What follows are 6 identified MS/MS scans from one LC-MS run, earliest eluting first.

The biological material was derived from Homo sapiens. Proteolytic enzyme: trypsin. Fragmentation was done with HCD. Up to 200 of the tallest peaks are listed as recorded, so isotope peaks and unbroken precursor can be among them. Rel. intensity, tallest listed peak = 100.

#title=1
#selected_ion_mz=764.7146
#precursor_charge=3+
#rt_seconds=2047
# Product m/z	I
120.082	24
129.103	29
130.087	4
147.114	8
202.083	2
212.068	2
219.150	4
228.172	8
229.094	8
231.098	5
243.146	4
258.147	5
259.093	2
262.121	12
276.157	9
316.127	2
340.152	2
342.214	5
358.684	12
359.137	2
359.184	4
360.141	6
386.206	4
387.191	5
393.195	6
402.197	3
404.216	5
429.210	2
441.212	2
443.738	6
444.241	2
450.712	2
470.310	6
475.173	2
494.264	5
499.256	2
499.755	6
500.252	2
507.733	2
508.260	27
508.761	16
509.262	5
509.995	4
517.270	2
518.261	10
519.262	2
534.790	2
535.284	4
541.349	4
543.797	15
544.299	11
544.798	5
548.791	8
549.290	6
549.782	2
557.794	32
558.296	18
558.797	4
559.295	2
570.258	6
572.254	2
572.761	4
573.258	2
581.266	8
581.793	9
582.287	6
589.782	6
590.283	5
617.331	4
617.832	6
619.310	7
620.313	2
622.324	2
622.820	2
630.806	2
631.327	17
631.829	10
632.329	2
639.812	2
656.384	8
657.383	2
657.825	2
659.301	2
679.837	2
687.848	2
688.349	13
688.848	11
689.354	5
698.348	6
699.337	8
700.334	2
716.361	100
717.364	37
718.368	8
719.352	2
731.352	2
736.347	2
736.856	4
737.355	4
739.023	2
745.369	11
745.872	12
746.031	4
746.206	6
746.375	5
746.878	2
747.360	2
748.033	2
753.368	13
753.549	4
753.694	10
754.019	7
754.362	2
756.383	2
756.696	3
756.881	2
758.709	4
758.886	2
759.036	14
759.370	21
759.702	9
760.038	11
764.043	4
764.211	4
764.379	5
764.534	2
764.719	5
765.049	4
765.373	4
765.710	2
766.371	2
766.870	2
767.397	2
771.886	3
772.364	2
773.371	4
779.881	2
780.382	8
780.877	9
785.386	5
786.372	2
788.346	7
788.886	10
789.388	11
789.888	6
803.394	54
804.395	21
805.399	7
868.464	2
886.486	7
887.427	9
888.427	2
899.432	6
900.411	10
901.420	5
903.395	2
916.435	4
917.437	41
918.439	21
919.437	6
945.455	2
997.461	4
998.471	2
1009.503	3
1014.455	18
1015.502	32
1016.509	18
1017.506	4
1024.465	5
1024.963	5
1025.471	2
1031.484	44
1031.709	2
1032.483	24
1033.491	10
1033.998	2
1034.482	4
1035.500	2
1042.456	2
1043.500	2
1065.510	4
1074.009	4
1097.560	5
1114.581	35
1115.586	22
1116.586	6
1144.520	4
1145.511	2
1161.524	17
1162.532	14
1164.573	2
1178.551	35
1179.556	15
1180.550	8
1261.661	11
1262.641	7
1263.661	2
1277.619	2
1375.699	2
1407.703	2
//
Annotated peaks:
- immonium F, 120.082
- y1-H2O, 129.103
- y1-NH3, 130.087
- y1, 147.114
- int. NS, 202.083
- b2, 228.172
- int. NN, 229.094
- int. TE, 231.098
- int. KN, 243.146
- y2-H2O, 258.147
- int. EE, 259.093
- int. FN, 262.121
- y2, 276.157
- int. NNS, 316.127
- b3, 342.214
- y6²⁺, 358.684
- y6²⁺+i, 359.184
- int. TEE, 360.141
- y3-H2O, 386.206
- y3-NH3, 387.191
- y7-H2O²⁺, 393.195
- y7²⁺, 402.197
- y3, 404.216
- int. NKAD, 429.210
- int. PTNQ, 441.212
- b8²⁺, 443.738
- b8²⁺+i, 444.241
- y8-NH3²⁺, 450.712
- b4, 470.310
- int. DTEE, 475.173
- b9-H2O²⁺, 499.256
- y4-H2O, 500.252
- y9-NH3²⁺, 507.733
- b9²⁺, 508.260
- b9²⁺+i, 508.761
- b9²⁺+2i, 509.262
- y4, 518.261
- y4+i, 519.262
- b5, 541.349
- b10-H2O²⁺, 548.791
- b10-H2O²⁺+i, 549.290
- b10²⁺, 557.794
- b10²⁺+i, 558.296
- b10²⁺+2i, 558.797
- b10²⁺+3i, 559.295
- int. PTNQE, 570.258
- y10-NH3²⁺, 581.266
- y10²⁺, 589.782
- y10²⁺+i, 590.283
- y5, 619.310
- y5+i, 620.313
- b11-H2O²⁺, 622.324
- b11-NH3²⁺, 622.820
- y11-NH3²⁺, 630.806
- b11²⁺, 631.327
- b11²⁺+i, 631.829
- b11²⁺+2i, 632.329
- b12-NH3²⁺, 679.837
- b12²⁺, 688.349
- b12²⁺+i, 688.848
- b12²⁺+2i, 689.354
- y6-H2O, 698.348
- y6-NH3, 699.337
- y6, 716.361
- y6+i, 717.364
- y6+2i, 718.368
- b13-NH3²⁺, 736.856
- b13-NH3²⁺+i, 737.355
- b13²⁺, 745.369
- b13²⁺+i, 745.872
- b13²⁺+2i, 746.375
- b13²⁺+3i, 746.878
- parent-H2O³⁺, 758.709
- parent-NH3³⁺, 759.036
- parent-NH3³⁺+i, 759.370
- parent-NH3³⁺+2i, 759.702
- parent-NH3³⁺+3i, 760.038
- b14-H2O²⁺, 779.881
- b14-NH3²⁺, 780.382
- y7-H2O, 785.386
- y7-NH3, 786.372
- b14²⁺, 788.886
- b14²⁺+i, 789.388
- b14²⁺+2i, 789.888
- y7, 803.394
- y7+i, 804.395
- y7+2i, 805.399
- b8-H2O, 868.464
- y8-H2O, 899.432
- y8-NH3, 900.411
- y8-NH3+i, 901.420
- y16-NH3²⁺, 903.395
- y8, 917.437
- y8+i, 918.439
- y8+2i, 919.437
- y9-NH3, 1014.455
- b9, 1015.502
- b9+i, 1016.509
- b9+2i, 1017.506
- y18-NH3²⁺, 1024.465
- y18-NH3²⁺+i, 1024.963
- y18-NH3²⁺+2i, 1025.471
- y9, 1031.484
- y9+i, 1032.483
- y9+2i, 1033.491
- b10-NH3, 1097.560
- b10, 1114.581
- b10+i, 1115.586
- b10+2i, 1116.586
- y10-NH3, 1161.524
- y10-NH3+i, 1162.532
- y10, 1178.551
- y10+i, 1179.556
- y10+2i, 1180.550
- b11, 1261.661
- y11, 1277.619
- b12, 1375.699
ID: VKNKADTEEVFNNSPTNQEK, confident
Calculated mass: 2291.1030 Da
Explained intensity: 80%

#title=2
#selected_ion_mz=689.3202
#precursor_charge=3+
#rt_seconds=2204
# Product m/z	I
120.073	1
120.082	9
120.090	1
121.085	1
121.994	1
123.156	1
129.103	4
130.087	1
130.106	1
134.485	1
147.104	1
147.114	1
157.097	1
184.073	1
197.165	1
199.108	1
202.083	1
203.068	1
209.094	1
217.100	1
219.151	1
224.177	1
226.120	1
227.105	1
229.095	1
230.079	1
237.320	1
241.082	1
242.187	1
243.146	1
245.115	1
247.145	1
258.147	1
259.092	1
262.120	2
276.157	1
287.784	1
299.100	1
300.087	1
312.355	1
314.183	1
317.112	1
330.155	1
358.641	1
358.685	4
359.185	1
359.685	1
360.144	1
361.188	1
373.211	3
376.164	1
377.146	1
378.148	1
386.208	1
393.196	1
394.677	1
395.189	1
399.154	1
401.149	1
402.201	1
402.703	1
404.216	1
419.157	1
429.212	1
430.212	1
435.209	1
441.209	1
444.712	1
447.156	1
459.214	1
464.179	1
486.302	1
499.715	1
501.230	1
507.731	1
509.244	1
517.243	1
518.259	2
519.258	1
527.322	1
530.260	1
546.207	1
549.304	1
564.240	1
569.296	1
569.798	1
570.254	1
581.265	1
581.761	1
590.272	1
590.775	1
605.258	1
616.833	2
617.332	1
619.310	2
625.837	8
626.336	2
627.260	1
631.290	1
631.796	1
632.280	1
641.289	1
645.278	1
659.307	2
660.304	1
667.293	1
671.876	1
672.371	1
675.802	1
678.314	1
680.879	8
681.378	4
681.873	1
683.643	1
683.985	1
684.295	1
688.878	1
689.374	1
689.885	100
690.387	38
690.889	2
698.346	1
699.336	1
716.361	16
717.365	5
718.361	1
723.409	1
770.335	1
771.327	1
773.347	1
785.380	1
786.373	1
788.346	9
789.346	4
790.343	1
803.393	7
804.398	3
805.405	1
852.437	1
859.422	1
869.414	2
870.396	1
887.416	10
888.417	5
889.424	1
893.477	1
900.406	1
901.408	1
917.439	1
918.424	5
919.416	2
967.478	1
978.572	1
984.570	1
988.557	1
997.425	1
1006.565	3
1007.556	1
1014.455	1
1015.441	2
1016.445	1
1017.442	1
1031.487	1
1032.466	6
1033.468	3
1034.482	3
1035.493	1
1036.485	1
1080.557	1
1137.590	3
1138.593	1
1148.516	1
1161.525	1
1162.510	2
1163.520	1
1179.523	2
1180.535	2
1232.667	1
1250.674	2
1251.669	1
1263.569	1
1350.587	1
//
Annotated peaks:
- immonium F, 120.082
- immonium F+i, 121.085
- y1-H2O, 129.103
- y1-NH3, 130.087
- y1-H2O+i, 130.106
- y1, 147.114
- int. PT, 199.108
- int. NN[Deamidated]-CO, 202.083
- int. N[Deamidated]S, 203.068
- int. VF-CO, 219.151
- b2-NH3, 226.120
- int. NN[Deamidated], 230.079
- int. EE-H2O, 241.082
- b2, 243.146
- int. VF, 247.145
- y2-H2O, 258.147
- int. EE, 259.092
- int. FN, 262.120
- y2, 276.157
- int. NN[Deamidated]S-H2O, 299.100
- b3, 314.183
- int. NN[Deamidated]S, 317.112
- b6²⁺, 330.155
- y6²⁺, 358.685
- y6²⁺+i, 359.185
- y6²⁺+2i, 359.685
- int. TEE, 360.144
- int. VFN, 361.188
- int. FNN[Deamidated], 377.146
- int. FNN[Deamidated]+i, 378.148
- y3-H2O, 386.208
- y7-H2O²⁺, 393.196
- b7²⁺, 394.677
- y7²⁺, 402.201
- y7²⁺+i, 402.703
- y3, 404.216
- b4, 429.212
- b8-H2O²⁺, 435.209
- int. PTNQ, 441.209
- int. TEEV, 459.214
- int. FNN[Deamidated]S, 464.179
- y4-NH3, 501.230
- y9-H2O²⁺, 507.731
- y4, 518.259
- y4+i, 519.258
- b5, 530.260
- int. PTNQE, 570.254
- y10-H2O²⁺, 581.265
- y10-H2O²⁺+i, 581.761
- y10²⁺, 590.272
- y5, 619.310
- y11-NH3²⁺, 631.290
- y11-NH3²⁺+i, 631.796
- b11²⁺, 632.280
- b6-H2O, 641.289
- b6, 659.307
- b6+i, 660.304
- b12²⁺, 675.802
- parent-NH3³⁺, 683.643
- y6-H2O, 698.346
- y6-NH3, 699.336
- y6, 716.361
- y6+i, 717.365
- b7-H2O, 770.335
- b7-NH3, 771.327
- y7-H2O, 785.380
- y7-NH3, 786.373
- b7, 788.346
- b7+i, 789.346
- b7+2i, 790.343
- y7, 803.393
- y7+i, 804.398
- y7+2i, 805.405
- a8, 859.422
- b8-NH3, 870.396
- b8, 887.416
- b8+i, 888.417
- b8+2i, 889.424
- y8-H2O, 900.406
- y8-H2O+i, 901.408
- y8, 918.424
- y9-H2O, 1014.455
- y9-NH3, 1015.441
- y9-NH3+i, 1016.445
- y9-NH3+2i, 1017.442
- y9, 1032.466
- parent²⁺, 1033.468
- b9, 1034.482
- b9+i, 1035.493
- y10-H2O, 1161.525
- y10-NH3, 1162.510
- y10-NH3+i, 1163.520
- b12, 1350.587
ID: NKADTEEVFNN[Deamidated]SPTNQEK, fairly confident; alternatively NKADTEEVFN[Deamidated]NSPTNQEK, doubtful
Calculated mass: 2064.9236 Da
Explained intensity: 40%

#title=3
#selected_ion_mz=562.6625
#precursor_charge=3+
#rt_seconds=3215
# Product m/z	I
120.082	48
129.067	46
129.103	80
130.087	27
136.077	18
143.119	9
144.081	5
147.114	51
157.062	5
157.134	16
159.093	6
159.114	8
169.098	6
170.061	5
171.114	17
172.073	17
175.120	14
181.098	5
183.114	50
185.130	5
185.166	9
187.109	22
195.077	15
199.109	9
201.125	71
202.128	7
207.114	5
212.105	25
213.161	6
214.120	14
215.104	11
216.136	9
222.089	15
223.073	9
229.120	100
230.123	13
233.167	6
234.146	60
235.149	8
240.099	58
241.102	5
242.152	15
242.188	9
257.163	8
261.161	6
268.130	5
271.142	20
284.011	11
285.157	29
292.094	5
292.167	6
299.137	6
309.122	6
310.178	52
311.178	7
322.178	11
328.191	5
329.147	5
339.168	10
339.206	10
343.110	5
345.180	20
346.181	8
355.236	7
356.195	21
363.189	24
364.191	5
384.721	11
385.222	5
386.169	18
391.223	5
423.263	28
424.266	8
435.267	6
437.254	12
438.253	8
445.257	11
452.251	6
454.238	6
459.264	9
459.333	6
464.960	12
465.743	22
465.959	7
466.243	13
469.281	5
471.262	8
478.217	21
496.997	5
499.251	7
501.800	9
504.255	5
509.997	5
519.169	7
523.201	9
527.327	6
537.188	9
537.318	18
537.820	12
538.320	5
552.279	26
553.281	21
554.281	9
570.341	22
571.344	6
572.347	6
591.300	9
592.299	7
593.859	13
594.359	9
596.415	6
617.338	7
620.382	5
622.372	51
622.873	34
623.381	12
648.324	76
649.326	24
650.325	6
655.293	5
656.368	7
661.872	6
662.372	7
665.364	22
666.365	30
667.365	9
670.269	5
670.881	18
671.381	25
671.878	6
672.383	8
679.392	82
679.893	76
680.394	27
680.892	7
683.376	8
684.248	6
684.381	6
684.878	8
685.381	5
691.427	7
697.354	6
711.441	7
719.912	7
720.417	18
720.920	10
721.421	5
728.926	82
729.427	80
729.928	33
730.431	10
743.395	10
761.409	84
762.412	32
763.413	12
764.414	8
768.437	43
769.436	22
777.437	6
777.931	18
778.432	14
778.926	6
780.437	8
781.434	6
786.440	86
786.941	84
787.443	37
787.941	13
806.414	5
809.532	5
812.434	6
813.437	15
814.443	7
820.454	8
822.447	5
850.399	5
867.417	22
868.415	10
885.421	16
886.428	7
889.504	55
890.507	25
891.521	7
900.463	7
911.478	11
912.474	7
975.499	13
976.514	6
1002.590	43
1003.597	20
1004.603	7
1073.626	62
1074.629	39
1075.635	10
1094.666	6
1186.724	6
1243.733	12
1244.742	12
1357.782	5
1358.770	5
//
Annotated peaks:
- y1-H2O, 129.103
- y1-NH3, 130.087
- y1, 147.114
- a2, 201.125
- a2+i, 202.128
- b2, 229.120
- b2+i, 230.123
- b3-H2O, 310.178
- b3-H2O+i, 311.178
- b3, 328.191
- y7-NH3²⁺, 437.254
- a5, 471.262
- b5, 499.251
- b7-H2O, 665.364
- b7, 683.376
- b7+i, 684.381
- b7+2i, 685.381
ID: LDVNGLALKMAKERK, fairly confident
Calculated mass: 1684.9658 Da
Explained intensity: 14%

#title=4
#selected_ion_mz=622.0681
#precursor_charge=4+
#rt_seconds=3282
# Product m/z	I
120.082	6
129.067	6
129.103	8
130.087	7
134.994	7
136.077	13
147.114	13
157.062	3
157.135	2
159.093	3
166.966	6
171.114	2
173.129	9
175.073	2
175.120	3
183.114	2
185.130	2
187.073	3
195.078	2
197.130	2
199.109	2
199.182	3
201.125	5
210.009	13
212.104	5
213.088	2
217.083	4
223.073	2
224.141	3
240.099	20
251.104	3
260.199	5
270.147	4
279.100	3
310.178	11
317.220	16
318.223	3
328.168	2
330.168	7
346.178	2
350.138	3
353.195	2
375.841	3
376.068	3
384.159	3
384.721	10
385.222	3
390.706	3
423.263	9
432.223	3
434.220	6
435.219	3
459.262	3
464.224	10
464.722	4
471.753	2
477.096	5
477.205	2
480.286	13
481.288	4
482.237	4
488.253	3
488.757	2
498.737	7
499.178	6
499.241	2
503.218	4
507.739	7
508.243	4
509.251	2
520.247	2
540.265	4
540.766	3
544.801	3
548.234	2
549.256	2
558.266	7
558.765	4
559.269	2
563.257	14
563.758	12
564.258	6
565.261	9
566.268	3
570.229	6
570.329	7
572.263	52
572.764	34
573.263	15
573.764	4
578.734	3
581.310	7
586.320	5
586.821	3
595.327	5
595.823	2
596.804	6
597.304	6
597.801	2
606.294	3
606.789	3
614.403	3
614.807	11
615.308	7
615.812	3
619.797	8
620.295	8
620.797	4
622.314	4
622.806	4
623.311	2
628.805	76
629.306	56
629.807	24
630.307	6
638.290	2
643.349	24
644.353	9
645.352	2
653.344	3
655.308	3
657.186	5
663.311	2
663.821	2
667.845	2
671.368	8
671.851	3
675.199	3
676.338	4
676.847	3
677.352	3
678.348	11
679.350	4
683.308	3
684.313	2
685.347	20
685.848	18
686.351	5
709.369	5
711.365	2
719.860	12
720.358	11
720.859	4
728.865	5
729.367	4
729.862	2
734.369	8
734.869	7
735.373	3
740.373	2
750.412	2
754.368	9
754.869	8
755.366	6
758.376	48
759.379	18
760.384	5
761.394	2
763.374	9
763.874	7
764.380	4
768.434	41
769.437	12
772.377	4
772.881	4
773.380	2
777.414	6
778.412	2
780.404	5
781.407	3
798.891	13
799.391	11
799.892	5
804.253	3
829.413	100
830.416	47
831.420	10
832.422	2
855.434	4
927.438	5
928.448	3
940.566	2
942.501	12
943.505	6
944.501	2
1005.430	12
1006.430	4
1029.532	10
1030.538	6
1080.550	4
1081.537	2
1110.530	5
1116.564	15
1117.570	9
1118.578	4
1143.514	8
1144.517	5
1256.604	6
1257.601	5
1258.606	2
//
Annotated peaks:
- y1-H2O, 129.103
- y1-NH3, 130.087
- immonium Y, 136.077
- y1, 147.114
- int. SS-H2O, 157.062
- int. IA-CO, 157.135
- int. GI, 171.114
- int. IS-CO, 173.129
- int. SS, 175.073
- int. IS-H2O, 183.114
- int. IA, 185.130
- int. AD, 187.073
- b2-NH3, 199.109
- int. IS, 201.125
- int. SE, 217.083
- int. DY-CO, 251.104
- y2, 260.199
- int. DY, 279.100
- y3, 317.220
- y3+i, 318.223
- int. SEL, 330.168
- b6-H2O²⁺, 346.178
- int. ADY, 350.138
- b3, 353.195
- int. YYG, 384.159
- b7²⁺, 390.706
- b8²⁺, 464.224
- b8²⁺+i, 464.722
- y8²⁺, 471.753
- int. M[Oxidation]SEL, 477.205
- y4, 480.286
- y4+i, 481.288
- b4, 482.237
- b9-H2O²⁺, 498.737
- b9-H2O²⁺+i, 499.241
- b9²⁺, 507.739
- b9²⁺+i, 508.243
- b10-H2O²⁺, 563.257
- b10-H2O²⁺+i, 563.758
- b10-H2O²⁺+2i, 564.258
- b10²⁺, 572.263
- b10²⁺+i, 572.764
- b10²⁺+2i, 573.263
- b10²⁺+3i, 573.764
- b5, 581.310
- b11-H2O²⁺, 619.797
- b11-NH3²⁺, 620.295
- b11-NH3²⁺+i, 620.797
- b11²⁺, 628.805
- b11²⁺+i, 629.306
- b11²⁺+2i, 629.807
- b11²⁺+3i, 630.307
- y5, 643.349
- y5+i, 644.353
- y5+2i, 645.352
- b12-H2O²⁺, 676.338
- b12²⁺, 685.347
- b12²⁺+i, 685.848
- b12²⁺+2i, 686.351
- b6, 709.369
- b13-H2O²⁺, 719.860
- b13-H2O²⁺+i, 720.358
- b13-H2O²⁺+2i, 720.859
- b13²⁺, 728.865
- b13²⁺+i, 729.367
- b13²⁺+2i, 729.862
- y6-H2O, 740.373
- y6, 758.376
- y6+i, 759.379
- y6+2i, 760.384
- y6+3i, 761.394
- b7-NH3, 763.374
- b7-NH3+i, 764.380
- b14²⁺, 772.377
- b14²⁺+i, 772.881
- b14²⁺+2i, 773.380
- b7, 780.404
- b7+i, 781.407
- y7, 829.413
- y7+i, 830.416
- y7+2i, 831.420
- y7+3i, 832.422
- b16-H2O²⁺, 855.434
- b8, 927.438
- b8+i, 928.448
- y8, 942.501
- y8+i, 943.505
- y8+2i, 944.501
- y9, 1029.532
- y9+i, 1030.538
- y10, 1116.564
- y10+i, 1117.570
- y10+2i, 1118.578
- b10, 1143.514
- b10+i, 1144.517
- b11, 1256.604
- b11+i, 1257.601
- b11+2i, 1258.606
ID: KSHEVQAM[Oxidation]SELISSIADYYGIK, confident
Calculated mass: 2484.2206 Da
Explained intensity: 66%

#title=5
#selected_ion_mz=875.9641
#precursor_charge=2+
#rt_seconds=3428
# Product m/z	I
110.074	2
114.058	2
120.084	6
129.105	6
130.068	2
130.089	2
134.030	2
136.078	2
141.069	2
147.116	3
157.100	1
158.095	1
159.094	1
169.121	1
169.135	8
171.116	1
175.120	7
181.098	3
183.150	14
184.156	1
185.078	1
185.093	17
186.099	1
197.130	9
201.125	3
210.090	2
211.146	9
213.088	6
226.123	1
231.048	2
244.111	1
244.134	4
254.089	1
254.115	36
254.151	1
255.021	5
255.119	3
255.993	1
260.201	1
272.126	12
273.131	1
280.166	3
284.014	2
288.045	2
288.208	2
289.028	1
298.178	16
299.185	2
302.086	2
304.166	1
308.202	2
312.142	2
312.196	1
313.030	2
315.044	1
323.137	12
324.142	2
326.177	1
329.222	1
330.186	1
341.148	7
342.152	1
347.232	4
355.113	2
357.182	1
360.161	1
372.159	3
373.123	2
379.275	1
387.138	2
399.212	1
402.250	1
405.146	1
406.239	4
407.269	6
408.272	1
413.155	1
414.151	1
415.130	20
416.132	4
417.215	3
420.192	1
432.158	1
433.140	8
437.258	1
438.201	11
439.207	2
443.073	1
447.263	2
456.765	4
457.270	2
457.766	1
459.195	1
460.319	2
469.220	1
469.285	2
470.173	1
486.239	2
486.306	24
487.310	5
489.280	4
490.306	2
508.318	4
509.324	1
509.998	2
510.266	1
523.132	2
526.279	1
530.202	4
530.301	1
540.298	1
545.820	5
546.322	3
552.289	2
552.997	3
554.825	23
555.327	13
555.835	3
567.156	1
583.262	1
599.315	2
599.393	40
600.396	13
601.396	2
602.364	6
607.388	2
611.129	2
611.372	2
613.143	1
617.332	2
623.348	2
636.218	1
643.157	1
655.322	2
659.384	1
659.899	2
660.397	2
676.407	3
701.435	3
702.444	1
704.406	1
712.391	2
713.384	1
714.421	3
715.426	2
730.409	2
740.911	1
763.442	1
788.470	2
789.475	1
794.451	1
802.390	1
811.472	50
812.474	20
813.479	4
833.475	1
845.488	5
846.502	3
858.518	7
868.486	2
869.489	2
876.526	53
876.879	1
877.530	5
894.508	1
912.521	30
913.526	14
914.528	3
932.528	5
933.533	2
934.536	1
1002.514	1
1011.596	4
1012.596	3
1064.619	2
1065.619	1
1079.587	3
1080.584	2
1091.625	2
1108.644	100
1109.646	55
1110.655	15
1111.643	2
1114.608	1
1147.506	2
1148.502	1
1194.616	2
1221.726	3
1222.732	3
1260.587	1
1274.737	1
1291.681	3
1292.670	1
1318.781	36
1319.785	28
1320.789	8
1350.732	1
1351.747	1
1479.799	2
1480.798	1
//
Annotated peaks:
- a2, 158.095
- int. PV-CO, 169.135
- y1, 175.120
- int. PL-CO, 183.150
- int. PL-CO+i, 184.156
- int. PD-CO, 185.093
- int. PD-CO+i, 186.099
- int. PV, 197.130
- int. VT, 201.125
- int. PL, 211.146
- int. PD, 213.088
- int. PVT-H2O, 280.166
- y2, 288.208
- int. PVT, 298.178
- int. LPT, 312.196
- int. PLPV, 407.269
- int. PLPV+i, 408.272
- y8²⁺, 456.765
- y8²⁺+i, 457.270
- y4-NH3, 469.285
- y4, 486.306
- y4+i, 487.310
- int. PLPVT, 508.318
- int. PLPVT+i, 509.324
- b5, 530.202
- y10-H2O²⁺, 545.820
- y10-H2O²⁺+i, 546.322
- y10²⁺, 554.825
- y10²⁺+i, 555.327
- y5, 599.393
- y5+i, 600.396
- y5+2i, 601.396
- y11-H2O²⁺, 602.364
- y11²⁺, 611.372
- int. PVTPDL, 623.348
- y12²⁺, 659.899
- y12²⁺+i, 660.397
- y6, 714.421
- y6+i, 715.426
- y7-NH3, 794.451
- y7, 811.472
- y7+i, 812.474
- y7+2i, 813.479
- y8-H2O, 894.508
- y8, 912.521
- y8+i, 913.526
- y8+2i, 914.528
- y9, 1011.596
- y9+i, 1012.596
- y10-NH3, 1091.625
- y10, 1108.644
- y10+i, 1109.646
- y10+2i, 1110.655
- y11, 1221.726
- y11+i, 1222.732
- y12, 1318.781
- y12+i, 1319.785
- y12+2i, 1320.789
ID: [Carbamyl]-AASC[Carbamidomethyl]PLPVTPDLPTLR, confident
Calculated mass: 1749.9084 Da
Explained intensity: 62%

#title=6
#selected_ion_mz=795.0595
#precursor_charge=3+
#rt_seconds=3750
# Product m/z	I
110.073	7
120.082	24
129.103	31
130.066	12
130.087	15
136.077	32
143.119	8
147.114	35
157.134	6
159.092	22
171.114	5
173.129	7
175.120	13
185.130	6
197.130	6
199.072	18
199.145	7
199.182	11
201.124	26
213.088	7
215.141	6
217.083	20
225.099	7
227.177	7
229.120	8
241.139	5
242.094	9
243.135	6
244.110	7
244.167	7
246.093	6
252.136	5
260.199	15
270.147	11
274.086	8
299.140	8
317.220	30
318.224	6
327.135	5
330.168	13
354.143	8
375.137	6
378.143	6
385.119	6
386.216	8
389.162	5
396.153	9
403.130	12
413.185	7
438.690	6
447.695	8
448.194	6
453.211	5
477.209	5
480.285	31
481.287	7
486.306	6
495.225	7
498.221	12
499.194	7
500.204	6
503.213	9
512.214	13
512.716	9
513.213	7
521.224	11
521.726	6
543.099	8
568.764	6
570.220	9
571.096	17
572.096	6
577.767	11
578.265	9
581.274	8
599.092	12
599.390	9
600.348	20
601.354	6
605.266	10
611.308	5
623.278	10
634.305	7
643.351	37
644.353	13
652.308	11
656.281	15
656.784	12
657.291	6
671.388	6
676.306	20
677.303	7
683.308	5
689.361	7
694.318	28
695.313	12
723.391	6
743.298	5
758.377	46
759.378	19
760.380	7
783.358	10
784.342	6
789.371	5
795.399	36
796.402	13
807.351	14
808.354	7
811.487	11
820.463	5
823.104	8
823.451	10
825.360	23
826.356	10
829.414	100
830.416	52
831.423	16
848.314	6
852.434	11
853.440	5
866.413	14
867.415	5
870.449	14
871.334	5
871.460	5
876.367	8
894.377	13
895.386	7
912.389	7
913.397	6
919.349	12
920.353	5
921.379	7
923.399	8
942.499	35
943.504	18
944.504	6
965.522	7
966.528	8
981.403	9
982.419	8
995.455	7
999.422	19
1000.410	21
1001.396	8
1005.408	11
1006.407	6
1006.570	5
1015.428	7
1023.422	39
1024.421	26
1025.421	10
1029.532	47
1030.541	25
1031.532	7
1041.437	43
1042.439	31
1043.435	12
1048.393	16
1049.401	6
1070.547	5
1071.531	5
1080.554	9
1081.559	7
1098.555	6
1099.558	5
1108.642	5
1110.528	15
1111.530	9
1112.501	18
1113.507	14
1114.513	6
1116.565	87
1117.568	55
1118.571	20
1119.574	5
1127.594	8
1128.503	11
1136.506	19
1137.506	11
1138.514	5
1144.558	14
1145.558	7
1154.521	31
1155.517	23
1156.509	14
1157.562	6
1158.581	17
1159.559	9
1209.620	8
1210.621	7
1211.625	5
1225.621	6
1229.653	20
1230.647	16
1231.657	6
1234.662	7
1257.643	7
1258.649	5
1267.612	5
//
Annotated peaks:
- immonium H, 110.073
- y1-H2O, 129.103
- y1-NH3, 130.087
- immonium Y, 136.077
- int. GI-CO, 143.119
- y1, 147.114
- int. IA-CO, 157.134
- int. GI, 171.114
- int. IS-CO, 173.129
- int. IA, 185.130
- int. SE-H2O, 199.072
- int. LI-CO, 199.182
- int. IS, 201.124
- int. EL-CO, 215.141
- int. SE, 217.083
- int. LI, 227.177
- int. EV, 229.120
- int. EL, 243.135
- y2, 260.199
- int. YY-CO, 299.140
- y3, 317.220
- y3+i, 318.224
- int. YY, 327.135
- int. SEL, 330.168
- b3-H2O, 378.143
- b3, 396.153
- b7²⁺, 413.185
- b8-H2O²⁺, 447.695
- b8-H2O²⁺+i, 448.194
- b4-H2O, 477.209
- y4, 480.285
- y4+i, 481.287
- b4, 495.225
- b9-H2O²⁺, 512.214
- b9-H2O²⁺+i, 512.716
- b9-H2O²⁺+2i, 513.213
- b9²⁺, 521.224
- b9²⁺+i, 521.726
- b10-H2O²⁺, 568.764
- b10²⁺, 577.767
- b10²⁺+i, 578.265
- b5-H2O, 605.266
- b5, 623.278
- b11²⁺, 634.305
- y5, 643.351
- y5+i, 644.353
- b6-H2O, 676.306
- b6-H2O+i, 677.303
- b6, 694.318
- y6, 758.377
- y6+i, 759.378
- y6+2i, 760.380
- b7-H2O, 807.351
- b7-H2O+i, 808.354
- b7, 825.360
- b7+i, 826.356
- y7, 829.414
- y7+i, 830.416
- y7+2i, 831.423
- b8-H2O, 894.377
- b8-H2O+i, 895.386
- b8, 912.389
- b8+i, 913.397
- y8, 942.499
- y8+i, 943.504
- y8+2i, 944.504
- b9-H2O, 1023.422
- b9-H2O+i, 1024.421
- b9-H2O+2i, 1025.421
- y9, 1029.532
- y9+i, 1030.541
- b9, 1041.437
- b9+i, 1042.439
- b9+2i, 1043.435
- y10-H2O, 1098.555
- y10-H2O+i, 1099.558
- b20-NH3²⁺, 1110.528
- y10, 1116.565
- y10+i, 1117.568
- y10+2i, 1118.571
- y10+3i, 1119.574
- b10-H2O, 1136.506
- b10-H2O+i, 1137.506
- b10-H2O+2i, 1138.514
- b10, 1154.521
- b10+i, 1155.517
- y11, 1229.653
- y11+i, 1230.647
- y11+2i, 1231.657
- b11, 1267.612
ID: [Acetyl]-SHEVQAMSELISSIADYYGIK, confident
Calculated mass: 2382.1413 Da
Explained intensity: 61%